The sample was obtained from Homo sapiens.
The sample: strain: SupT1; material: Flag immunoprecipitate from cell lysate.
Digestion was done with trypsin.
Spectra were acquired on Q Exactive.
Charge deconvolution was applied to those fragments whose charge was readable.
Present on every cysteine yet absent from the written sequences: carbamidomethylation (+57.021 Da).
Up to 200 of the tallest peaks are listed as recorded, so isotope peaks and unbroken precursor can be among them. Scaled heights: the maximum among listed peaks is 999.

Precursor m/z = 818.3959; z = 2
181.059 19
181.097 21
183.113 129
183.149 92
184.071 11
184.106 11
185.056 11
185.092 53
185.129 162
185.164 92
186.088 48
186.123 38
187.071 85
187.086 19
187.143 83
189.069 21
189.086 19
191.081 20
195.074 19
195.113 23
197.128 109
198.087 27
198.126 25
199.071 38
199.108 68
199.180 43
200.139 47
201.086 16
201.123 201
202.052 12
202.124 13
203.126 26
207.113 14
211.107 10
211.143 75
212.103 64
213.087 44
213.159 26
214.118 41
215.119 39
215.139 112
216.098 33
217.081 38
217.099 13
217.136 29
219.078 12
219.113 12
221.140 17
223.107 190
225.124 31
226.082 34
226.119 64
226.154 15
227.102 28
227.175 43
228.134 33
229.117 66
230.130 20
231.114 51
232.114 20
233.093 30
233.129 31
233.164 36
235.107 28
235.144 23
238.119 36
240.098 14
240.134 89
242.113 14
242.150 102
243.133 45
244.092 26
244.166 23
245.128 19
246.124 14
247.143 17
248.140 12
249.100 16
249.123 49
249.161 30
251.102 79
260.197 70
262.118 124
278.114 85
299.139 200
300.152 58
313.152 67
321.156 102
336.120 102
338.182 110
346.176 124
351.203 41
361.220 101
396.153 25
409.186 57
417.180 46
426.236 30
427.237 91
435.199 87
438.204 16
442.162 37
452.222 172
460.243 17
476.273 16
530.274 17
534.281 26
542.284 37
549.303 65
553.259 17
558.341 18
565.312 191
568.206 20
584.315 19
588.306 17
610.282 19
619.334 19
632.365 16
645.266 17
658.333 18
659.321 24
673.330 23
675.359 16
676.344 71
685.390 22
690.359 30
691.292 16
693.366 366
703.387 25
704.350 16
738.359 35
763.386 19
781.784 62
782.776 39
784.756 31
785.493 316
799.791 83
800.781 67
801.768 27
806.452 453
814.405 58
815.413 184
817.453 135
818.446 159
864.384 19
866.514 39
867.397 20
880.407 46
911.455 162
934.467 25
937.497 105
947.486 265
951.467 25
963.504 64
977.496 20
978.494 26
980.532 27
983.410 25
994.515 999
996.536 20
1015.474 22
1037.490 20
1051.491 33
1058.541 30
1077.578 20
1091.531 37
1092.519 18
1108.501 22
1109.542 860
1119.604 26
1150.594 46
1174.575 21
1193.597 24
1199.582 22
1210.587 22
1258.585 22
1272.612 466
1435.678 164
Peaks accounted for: [(338.182, "y2"), (452.222, "y3"), (565.312, "y4"), (693.366, "y5"), (806.452, "y6"), (937.497, "y7"), (994.515, "y8"), (1109.542, "y9"), (1272.612, "y10"), (1435.678, "y11"), (201.123, "b2"), (321.156, "y2-17"), (435.199, "y3-17"), (676.344, "y5-17"), (977.496, "y8-17"), (1091.531, "y9-18"), (1092.519, "y9-17"), (183.113, "b2-18"), (346.176, "b3-18"), (189.069, "GM internal"), (200.139, "LN-28 internal"), (223.107, "SY-28 internal"), (228.134, "LN internal"), (233.093, "SY-18 internal"), (242.150, "IQ internal"), (251.102, "SY internal"), (278.114, "NY internal"), (336.120, "YDG internal"), (417.180, "DGMI internal"), (442.162, "YYD internal"), (202.124, "b2 iso1")]
First choice: LSYYDGMIQLNYR (confidence 99%)
Modified residues: none
Molecular formula: C74H110N18O22S
Error: +0.6 ppm
Matched intensity: 46%
Cleavages seen: 10 of 12
Source protein: Cation-independent mannose-6-phosphate receptor (IGF2R, P11717)
Protein positions: 698-710
Protein's organism: Homo sapiens
Measured neutral mass: 1634.777 Da